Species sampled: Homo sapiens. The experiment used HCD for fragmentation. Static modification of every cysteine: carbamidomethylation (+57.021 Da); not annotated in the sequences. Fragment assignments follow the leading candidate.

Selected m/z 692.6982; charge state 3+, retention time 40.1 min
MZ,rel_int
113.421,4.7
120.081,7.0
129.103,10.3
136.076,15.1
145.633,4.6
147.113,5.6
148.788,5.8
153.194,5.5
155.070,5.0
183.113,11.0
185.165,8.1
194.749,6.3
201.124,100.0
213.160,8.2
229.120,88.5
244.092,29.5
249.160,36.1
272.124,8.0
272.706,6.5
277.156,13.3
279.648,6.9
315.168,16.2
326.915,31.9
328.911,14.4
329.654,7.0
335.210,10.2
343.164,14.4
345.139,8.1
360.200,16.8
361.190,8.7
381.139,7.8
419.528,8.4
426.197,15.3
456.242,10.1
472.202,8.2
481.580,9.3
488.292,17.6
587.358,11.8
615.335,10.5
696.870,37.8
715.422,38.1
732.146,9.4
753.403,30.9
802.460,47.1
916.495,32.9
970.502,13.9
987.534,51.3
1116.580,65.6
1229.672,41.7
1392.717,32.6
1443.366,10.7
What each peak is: y(3) 360.200, y(4) 488.292, y(5) 587.358, y(7) 715.422, y(8) 802.460, y(9) 916.495, y(10) 987.534, y(11) 1116.580, y(12) 1229.672, y(12)++ 615.335, y(13) 1392.717, y(13)++ 696.870, y(14)++ 753.403, b(2) 229.120, b(5) 472.202, y(10)-NH3 970.502, a(2) 201.124, internal-VI-CO 185.165, internal-VI 213.160, internal-AGD 244.092, internal-IY-CO 249.160, internal-GDV 272.124, internal-IY 277.156, internal-SGAV 315.168, internal-AGDV 343.164, immonium Y 136.076
Suggested sequence: VEAGDVIYIEANSGAVKRQG
ID confidence: near certain, 99%
Modified residues: none | Chemical formula: C89H146N26O31 | Monoisotopic mass: 2075.0647 Da | Precursor mass error: +3.9 ppm | Matched intensity: 77% | Bond coverage: 13 of 19 | Protein match: RuvB-like 1 (RUVBL1, Q9Y265) | Protein positions: 185-204 | Observed mass: 2075.073 Da | Order not shown by the fragments: V1-E2, A3-D5, G14-A15, R18-G20